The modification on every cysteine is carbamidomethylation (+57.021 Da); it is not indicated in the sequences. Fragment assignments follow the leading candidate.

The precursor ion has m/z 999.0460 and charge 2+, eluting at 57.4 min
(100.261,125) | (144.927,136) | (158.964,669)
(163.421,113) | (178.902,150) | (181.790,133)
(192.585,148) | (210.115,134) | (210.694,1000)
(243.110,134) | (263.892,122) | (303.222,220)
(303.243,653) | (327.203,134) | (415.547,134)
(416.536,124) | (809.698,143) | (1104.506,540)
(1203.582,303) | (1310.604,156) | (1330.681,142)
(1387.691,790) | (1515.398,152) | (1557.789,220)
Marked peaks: y10+ = 1104.506, y11+ = 1203.582, y13+ = 1387.691, y15+ = 1557.789, b4+ = 327.203
Best hit: VLGGIGIAIVSTSHGIMTDR (confidence 90%)
Modifications: none; Chemical formula: C86H149N25O27S; Calculated mass: 1996.0775 Da; Share of listed intensity explained: 30%; Cleavages seen: 5 of 19; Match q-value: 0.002; From protein: Small ribosomal subunit protein uS8 (rpsH, P73307); Location: 98-117; Neutral mass: 1996.077 Da

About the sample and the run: The biological material was derived from Synechocystis sp. PCC 6803. Thylakoid membranes solubilized with dodecyl-maltoside and glycol-diosgenin; anti-FLAG immunoaffinity purification of FLAG-ChlG; eluate spiked with 15N-labelled concatenated peptide standard; Lys-C/trypsin digestion; LC-MS/MS on Q Exactive HF. Conditions of this sample: strain: FLAG-ChlG/ΔchlG/ΔhliC; genotype: FLAG-tagged ChlG, chlG deletion, hliC knockout; material: thylakoid membranes; treatment: high light (300 µmol photons m-2 s-1); time: 2 h high light; medium: BG11; extract: anti-FLAG pulldown of FLAG-ChlG complexes. Digestion was done with trypsin. Acquired on Q Exactive HF.